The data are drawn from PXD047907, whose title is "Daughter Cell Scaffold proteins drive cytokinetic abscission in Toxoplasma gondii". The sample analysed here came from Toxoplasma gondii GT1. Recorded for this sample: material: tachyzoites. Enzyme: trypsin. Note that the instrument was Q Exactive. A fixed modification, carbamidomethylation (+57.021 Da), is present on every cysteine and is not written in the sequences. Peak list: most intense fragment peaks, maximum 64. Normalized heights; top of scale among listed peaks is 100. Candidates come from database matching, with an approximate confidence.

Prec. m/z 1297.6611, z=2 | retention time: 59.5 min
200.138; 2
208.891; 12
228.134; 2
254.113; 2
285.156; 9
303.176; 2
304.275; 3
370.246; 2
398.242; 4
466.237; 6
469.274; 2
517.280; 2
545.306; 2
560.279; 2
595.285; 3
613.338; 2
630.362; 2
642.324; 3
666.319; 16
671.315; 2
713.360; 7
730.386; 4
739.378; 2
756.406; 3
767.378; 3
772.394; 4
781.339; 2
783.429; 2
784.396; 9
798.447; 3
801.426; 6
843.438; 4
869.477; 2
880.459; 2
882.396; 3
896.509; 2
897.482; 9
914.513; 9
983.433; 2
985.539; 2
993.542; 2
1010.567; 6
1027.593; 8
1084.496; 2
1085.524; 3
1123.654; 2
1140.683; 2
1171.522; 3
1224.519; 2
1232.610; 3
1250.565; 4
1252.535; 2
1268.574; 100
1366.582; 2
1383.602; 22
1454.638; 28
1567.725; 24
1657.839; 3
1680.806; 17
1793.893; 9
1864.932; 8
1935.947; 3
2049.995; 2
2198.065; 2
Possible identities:
#1 GLNIFNAALLLADPSTTTDAEYQR | 99%
Precursor error: +2.0 ppm | Intensity explained: 83% | Bonds covered: 20 of 23 | Taxon: Toxoplasma gondii | Observed mass: 2593.308 Da
Peak identities:
- 200.138: int(LN-CO)
- 228.134: int(LN)
- 285.156: b_3
- 303.176: y_2
- 370.246: a_4
- 398.242: b_4
- 466.237: y_3
- 545.306: b_5
- 595.285: y_4
- 642.324: b_6-NH3
- 666.319: y_5
- 713.360: b_7-NH3
- 730.386: b_7
- 781.339: y_6
- 784.396: b_8-NH3
- 801.426: b_8
- 882.396: y_7
- 896.509: b_9-H2O
- 897.482: b_9-NH3
- 914.513: b_9
- 983.433: y_8
- 1010.567: b_10-NH3
- 1027.593: b_10
- 1084.496: y_9
- 1123.654: b_11-NH3
- 1140.683: b_11
- 1171.522: y_10
- 1250.565: y_11-H2O
- 1268.574: y_11
- 1366.582: y_12-NH3
- 1383.602: y_12
- 1454.638: y_13
- 1567.725: y_14
- 1680.806: y_15
- 1793.893: y_16
- 1864.932: y_17
- 1935.947: y_18
- 2049.995: y_19